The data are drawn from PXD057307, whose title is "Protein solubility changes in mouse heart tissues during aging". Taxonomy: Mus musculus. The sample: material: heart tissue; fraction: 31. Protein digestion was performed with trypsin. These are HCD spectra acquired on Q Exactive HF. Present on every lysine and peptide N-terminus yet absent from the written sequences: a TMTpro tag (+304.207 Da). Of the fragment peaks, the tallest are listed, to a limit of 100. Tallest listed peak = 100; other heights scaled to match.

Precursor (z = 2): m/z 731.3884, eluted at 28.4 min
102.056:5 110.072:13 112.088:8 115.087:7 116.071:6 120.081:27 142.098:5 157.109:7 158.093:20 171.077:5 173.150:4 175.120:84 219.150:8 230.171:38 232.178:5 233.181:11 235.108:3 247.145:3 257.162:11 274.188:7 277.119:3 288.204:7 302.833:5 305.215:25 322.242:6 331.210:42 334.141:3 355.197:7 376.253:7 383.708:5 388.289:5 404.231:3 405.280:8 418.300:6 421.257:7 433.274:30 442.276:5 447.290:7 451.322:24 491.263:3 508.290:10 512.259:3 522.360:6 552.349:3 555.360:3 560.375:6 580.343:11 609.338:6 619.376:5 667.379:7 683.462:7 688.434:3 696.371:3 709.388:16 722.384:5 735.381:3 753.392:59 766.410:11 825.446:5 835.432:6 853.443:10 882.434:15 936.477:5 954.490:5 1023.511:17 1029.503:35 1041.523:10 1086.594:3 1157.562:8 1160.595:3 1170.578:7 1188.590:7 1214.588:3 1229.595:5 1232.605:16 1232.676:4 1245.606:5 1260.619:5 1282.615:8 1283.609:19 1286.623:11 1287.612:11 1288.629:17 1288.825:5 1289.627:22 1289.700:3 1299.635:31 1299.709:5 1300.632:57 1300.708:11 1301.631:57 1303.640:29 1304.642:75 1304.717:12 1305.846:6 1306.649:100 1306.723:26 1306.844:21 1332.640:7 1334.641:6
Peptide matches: {"QFEGSTSFVR": "99%"}
Modifications: only the fixed ones | Bonds covered: 9 of 9 | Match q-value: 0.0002
Peak assignments: 175.12 [y1], 274.19 [y2], 421.26 [y3], 508.29 [y4], 609.34 [y5], 696.37 [y6], 753.39 [y7], 882.43 [y8], 1029.50 [y9], 433.27 [b1], 580.34 [b2], 709.39 [b3], 766.41 [b4], 853.44 [b5], 954.49 [b6], 1041.52 [b7], 1188.59 [b8], 157.11 [y1-H2O], 158.09 [y1-NH3], 257.16 [y2-NH3], 404.23 [y3-NH3], 491.26 [y4-NH3], 735.38 [y7-H2O], 835.43 [b5-H2O], 936.48 [b6-H2O], 1023.51 [b7-H2O], 1170.58 [b8-H2O], 405.28 [a1], 552.35 [a2], 825.45 [a5], 1160.60 [a8], 722.38 [precursor-H2O^2], 334.14 [int(FEG)], 102.06 [imm E], 112.09 [imm R-NH3], 120.08 [imm F], 305.22 [intact tag]